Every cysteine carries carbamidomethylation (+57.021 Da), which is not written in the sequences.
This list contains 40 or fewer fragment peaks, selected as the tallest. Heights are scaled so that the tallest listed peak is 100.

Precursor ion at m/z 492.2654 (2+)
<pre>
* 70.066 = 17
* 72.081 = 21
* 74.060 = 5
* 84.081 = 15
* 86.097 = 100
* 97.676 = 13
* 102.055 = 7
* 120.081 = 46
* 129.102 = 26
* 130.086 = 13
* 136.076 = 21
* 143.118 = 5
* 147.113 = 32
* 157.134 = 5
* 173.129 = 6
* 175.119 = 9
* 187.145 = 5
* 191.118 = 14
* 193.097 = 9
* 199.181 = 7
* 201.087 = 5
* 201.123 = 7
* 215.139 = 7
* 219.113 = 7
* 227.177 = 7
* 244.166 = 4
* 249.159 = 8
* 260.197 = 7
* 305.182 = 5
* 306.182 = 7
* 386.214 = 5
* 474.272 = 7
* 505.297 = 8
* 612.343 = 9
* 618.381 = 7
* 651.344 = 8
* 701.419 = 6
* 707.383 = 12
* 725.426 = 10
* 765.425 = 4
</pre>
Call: FAM(+15.99)LSLGTK
Probability: 0.99
Mods: oxidation on M3
Elemental formula: C44H74N10O13S
Calculated monoisotopic mass: 982.5158 Da
Error: +0.5 ppm
Bonds covered: 5 of 8
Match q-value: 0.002
Peptide ends: one end was not made by the enzyme
Order not shown by the fragments: F1-A2, S5-L6, G7-T8
Assigned peaks: imm. L/I 86.097, imm. F 120.081, y1 147.113, y1-18 129.102, imm. K-17 84.081, a2 191.118, y1-17 130.086, y5 505.297, y6 618.381, b2 219.113, y4-17^2+ 201.123, y7-64 701.419, y3 305.182, imm. T 74.060

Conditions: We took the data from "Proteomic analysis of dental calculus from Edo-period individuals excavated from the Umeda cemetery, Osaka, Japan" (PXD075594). The sample originates from Homo sapiens. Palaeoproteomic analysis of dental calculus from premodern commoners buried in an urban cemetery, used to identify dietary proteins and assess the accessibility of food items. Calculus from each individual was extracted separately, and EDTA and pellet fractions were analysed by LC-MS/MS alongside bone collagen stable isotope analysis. Recorded for this sample: material: dental calculus (archaeological). Peptides were generated by digestion with trypsin. These are HCD spectra acquired on Q Exactive Plus.